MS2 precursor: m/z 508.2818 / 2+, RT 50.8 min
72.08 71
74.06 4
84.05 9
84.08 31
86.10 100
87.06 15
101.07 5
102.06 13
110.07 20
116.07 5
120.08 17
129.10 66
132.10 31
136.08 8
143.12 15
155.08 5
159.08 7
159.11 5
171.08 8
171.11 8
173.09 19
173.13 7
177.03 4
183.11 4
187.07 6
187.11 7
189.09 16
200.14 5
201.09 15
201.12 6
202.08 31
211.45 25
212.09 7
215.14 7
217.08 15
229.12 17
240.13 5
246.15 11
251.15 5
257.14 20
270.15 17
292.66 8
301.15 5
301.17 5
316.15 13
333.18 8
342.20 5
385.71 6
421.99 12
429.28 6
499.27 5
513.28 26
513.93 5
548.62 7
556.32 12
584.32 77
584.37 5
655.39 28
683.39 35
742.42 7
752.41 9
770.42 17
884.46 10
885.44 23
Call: REVQAVSNL
Probability correct: 99%
Calculated mass: 1014.5458 Da
Cleavages seen: 5 of 8
Fragment matches: immonium V 72.08; immonium E-H2O 84.05; immonium L/I 86.10; immonium N 87.06; immonium Q 101.07; immonium E 102.06; y_1 132.10; int(AV-CO) 143.12; int(VS-CO) 159.11; int(AV) 171.11; int(VS) 187.11; int(SN) 202.08; y_2-NH3 229.12; y_2 246.15; b_4 2+ 257.14; b_5 2+ 292.66; int(VSN) 301.15; y_3-NH3 316.15; y_3 333.18; b_6 2+ 342.20; b_7 2+ 385.71; parent-H2O 2+ 499.27; b_4 513.28; a_5 556.32; b_5 584.32; a_6 655.39; b_6 683.39; a_7 742.42; b_7-H2O 752.41; b_7 770.42; b_8 884.46

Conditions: The analysed material came from Homo sapiens. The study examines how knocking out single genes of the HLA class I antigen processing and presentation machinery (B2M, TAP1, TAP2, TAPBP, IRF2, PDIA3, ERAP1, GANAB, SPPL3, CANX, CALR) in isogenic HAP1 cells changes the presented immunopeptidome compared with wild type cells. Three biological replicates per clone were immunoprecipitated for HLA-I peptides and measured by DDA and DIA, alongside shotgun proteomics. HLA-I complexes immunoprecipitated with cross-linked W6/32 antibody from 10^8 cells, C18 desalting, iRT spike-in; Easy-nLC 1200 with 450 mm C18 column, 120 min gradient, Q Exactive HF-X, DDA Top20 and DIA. Sample conditions: strain: HAP1; material: cultured cells; extract: HLA class I immunopeptides (W6/32 immunoprecipitation). The workflow contained no protease digestion step. Fragmented using HCD.